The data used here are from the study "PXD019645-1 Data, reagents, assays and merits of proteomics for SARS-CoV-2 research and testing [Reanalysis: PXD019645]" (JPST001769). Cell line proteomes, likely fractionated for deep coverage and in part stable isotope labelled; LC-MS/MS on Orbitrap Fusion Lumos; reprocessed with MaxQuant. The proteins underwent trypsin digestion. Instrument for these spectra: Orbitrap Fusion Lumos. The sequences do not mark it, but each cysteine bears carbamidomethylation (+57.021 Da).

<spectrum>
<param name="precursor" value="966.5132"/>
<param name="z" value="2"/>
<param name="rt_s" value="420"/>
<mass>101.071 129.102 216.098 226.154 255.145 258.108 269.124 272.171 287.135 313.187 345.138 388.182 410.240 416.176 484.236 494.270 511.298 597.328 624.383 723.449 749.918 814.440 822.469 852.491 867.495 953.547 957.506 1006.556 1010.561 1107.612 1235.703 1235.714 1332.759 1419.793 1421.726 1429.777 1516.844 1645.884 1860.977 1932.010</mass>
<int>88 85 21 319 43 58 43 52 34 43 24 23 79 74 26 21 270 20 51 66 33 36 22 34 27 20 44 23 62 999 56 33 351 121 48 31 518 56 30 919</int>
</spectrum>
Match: ASQEPSPKPGTEVIPAAPR (99%)
Mods: none
Elemental formula: C84H138N24O28
Theoretical neutral mass: 1931.0112 Da
Explained intensity: 95%
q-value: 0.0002
Neutral mass: 1931.012 Da
Residues the ladder does not order: S2-Q3, P15-A17, P18-R19
Fragment annotation:
m/z 101.071: imm(Q)
m/z 216.098: int(SQ)
m/z 226.154: int(PK)
m/z 255.145: y2-NH3
m/z 258.108: int(QE)
m/z 269.124: b3-H2O
m/z 272.171: y2
m/z 287.135: b3
m/z 313.187: int(SPK)
m/z 345.138: int(SQE)
m/z 388.182: a4
m/z 410.240: int(PSPK)
m/z 416.176: b4
m/z 484.236: int(PGTEV)
m/z 494.270: y5-NH3
m/z 511.298: y5
m/z 624.383: y6
m/z 723.449: y7
m/z 749.918: y15-H2O++
m/z 814.440: y16-H2O++
m/z 852.491: y8
m/z 953.547: y9
m/z 957.506: prec-H2O++
m/z 1010.561: y10
m/z 1107.612: y11
m/z 1235.714: y12
m/z 1332.759: y13
m/z 1419.793: y14
m/z 1421.726: b14
m/z 1516.844: y15
m/z 1645.884: y16
m/z 1860.977: y18
m/z 1932.010: prec